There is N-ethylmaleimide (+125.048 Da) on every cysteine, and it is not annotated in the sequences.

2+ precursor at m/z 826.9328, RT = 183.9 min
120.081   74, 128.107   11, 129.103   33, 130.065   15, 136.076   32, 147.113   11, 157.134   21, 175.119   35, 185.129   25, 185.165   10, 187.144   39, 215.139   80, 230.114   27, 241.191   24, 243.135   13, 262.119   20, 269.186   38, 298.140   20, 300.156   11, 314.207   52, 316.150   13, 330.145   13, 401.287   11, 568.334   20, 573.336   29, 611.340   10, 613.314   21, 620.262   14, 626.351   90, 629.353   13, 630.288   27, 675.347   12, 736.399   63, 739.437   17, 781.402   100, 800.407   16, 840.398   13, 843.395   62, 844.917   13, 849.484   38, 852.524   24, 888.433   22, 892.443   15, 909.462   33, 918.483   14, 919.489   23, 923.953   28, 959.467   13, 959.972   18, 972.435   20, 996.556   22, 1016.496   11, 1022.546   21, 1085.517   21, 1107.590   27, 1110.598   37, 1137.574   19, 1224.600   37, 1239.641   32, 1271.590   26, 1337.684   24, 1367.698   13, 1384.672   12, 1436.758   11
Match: ALTQENFIYGDLIR
Confidence: almost certain
Elemental formula: C75H117N19O23; Error: -3.6 ppm; Intensity explained: 26%; Backbone bonds with an ion: 10 of 13; Measured neutral mass: 1651.851 Da; Order not fixed by the main ion series: A1-L2, G10-D11
Peak annotations:
  120.081 imm F
  736.399 y6
  849.484 y7
  1110.598 y9
  175.119 y1
  136.076 imm Y
  1239.641 y10
  573.336 y5
  185.129 b2
  996.556 y8
  157.134 a2
  1367.698 y11
  675.347 y11-18^2+
  401.287 y3
Probably mixed in: TLVLSDIQPAPICR (2+), giving b2 215.139, b3 314.207, y4 613.314, b6 629.353, y6 781.402, y7 909.462, y8 1022.546, y9 1137.574, y10 1224.600, y11 1337.684, y12 1436.758

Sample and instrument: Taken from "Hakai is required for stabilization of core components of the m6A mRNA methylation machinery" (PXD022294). The specimen is from Drosophila melanogaster. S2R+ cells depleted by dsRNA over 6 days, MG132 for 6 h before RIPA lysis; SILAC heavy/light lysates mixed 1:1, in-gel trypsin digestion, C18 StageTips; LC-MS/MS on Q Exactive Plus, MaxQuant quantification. Recorded for this sample: strain: S2R+; material: cells; genotype: control knockdown (lacZ dsRNA). The digestion used trypsin. Precursors were fragmented using HCD; instrument: Q Exactive Plus.